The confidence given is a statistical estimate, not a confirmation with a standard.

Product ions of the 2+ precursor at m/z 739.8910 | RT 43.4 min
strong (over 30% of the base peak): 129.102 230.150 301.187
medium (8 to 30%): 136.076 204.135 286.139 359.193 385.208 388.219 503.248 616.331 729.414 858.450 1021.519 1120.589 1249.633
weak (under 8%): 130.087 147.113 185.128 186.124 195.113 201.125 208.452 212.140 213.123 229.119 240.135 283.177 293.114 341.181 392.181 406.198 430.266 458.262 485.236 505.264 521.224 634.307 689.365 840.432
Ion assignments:
129.10	y1-H2O
130.09	y1-NH3
136.08	Imm-Y
147.11	y1
186.12	y2-H2O
201.13	int. EV-CO
204.14	y2
212.14	b2-H2O
213.12	b2-NH3
229.12	int. EV
230.15	b2
283.18	y3-H2O
293.11	int. YE
301.19	y3
341.18	b3-H2O
359.19	b3
388.22	y4
392.18	int. EVY
406.20	int. YEL
430.27	a4
458.26	b4
485.24	y5-H2O
503.25	y5
505.26	int. VYEL
521.22	int. EVYE
616.33	y6
689.37	y12^2
729.41	y7
858.45	y8
1021.52	y9
1120.59	y10
1249.63	y11
Match: TKEVYELLDSPGK (0.99)
Molecular formula: C66H107N15O23
Precursor mass error: +0.7 ppm
Source protein: Bifunctional phosphoribosylaminoimidazole carboxylase/phosphoribosylaminoimidazole succinocarboxamide synthetase (PAICS, P22234)
Organism: Homo sapiens

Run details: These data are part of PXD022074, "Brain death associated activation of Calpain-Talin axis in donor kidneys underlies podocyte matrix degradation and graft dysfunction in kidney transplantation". This one is from Homo sapiens. The sample: run type: fraction series; material: kidney cortex biopsy, pooled; fraction: gel slice 14. The protease here was trypsin. MS/MS acquired on Q Exactive HF.